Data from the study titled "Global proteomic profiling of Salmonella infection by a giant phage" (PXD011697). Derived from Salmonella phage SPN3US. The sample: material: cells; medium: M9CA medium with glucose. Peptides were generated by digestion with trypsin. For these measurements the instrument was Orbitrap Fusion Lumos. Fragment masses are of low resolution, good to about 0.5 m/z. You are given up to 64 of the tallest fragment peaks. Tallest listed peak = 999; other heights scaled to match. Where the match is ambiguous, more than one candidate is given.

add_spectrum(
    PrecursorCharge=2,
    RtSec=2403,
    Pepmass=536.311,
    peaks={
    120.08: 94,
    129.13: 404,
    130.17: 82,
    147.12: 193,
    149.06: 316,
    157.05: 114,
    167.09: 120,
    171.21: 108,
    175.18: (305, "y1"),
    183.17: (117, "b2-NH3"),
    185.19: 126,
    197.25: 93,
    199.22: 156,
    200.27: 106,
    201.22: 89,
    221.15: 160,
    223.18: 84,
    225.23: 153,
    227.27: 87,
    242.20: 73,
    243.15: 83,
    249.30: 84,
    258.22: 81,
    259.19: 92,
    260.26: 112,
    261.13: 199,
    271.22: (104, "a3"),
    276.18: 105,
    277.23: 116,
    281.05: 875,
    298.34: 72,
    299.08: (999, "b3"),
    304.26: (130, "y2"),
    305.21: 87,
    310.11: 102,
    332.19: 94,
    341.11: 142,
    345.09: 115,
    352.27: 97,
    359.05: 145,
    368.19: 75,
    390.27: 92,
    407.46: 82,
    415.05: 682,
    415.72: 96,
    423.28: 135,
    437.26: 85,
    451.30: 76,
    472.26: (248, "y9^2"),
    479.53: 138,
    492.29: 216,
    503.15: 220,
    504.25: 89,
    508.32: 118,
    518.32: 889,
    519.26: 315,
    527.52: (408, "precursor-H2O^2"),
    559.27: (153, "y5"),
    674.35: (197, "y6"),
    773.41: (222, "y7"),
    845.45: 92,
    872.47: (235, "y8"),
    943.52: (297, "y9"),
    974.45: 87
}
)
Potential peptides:
#1 KAVVDGVVER (secure, 99%)
Modified residues: none | Bonds covered: 7 of 9 | Protein: Uncharacterized protein (SPN3US_0061, G5DEF4) | Species: Salmonella phage | Measured neutral mass: 1070.607 Da